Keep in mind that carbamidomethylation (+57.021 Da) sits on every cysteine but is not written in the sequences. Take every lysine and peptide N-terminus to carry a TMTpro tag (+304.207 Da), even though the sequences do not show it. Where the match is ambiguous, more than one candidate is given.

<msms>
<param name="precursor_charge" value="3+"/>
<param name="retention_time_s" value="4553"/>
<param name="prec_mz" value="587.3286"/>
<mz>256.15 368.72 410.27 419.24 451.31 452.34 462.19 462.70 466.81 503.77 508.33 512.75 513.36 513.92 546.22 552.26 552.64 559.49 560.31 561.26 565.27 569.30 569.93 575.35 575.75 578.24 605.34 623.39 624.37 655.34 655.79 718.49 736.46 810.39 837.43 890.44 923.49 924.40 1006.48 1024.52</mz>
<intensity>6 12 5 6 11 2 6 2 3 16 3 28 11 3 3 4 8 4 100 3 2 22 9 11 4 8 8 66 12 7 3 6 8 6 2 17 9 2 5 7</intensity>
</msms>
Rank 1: DEGGFLTIN(deam)GK (confidence 0.90)
PTMs: deamidation on N9 | Molecular formula: C66[13C]14H128N14[15N]4O25 | Intensity explained: 30% | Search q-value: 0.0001 | Source protein: Lipoprotein (KY5_5145, A0A291QFC6) | Taxon: Streptomyces formicae | Neutral mass: 1758.964 Da
Fragment ions:
- 368.72: y4^2
- 419.24: y5^2
- 451.31: y1
- 466.81: y6-18^2
- 508.33: y2
- 623.39: y3
- 736.46: y4
- 810.39: b5
- 923.49: b6
- 1006.48: b7-18
- 1024.52: b7

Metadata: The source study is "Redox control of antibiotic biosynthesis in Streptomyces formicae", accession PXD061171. The sample material stems from Streptomyces formicae. Sample details: material: whole-cell biomass; medium: SFM agar; time: 5 days growth. Protease: trypsin. Which instrument and fragmentation? Orbitrap Eclipse and CID.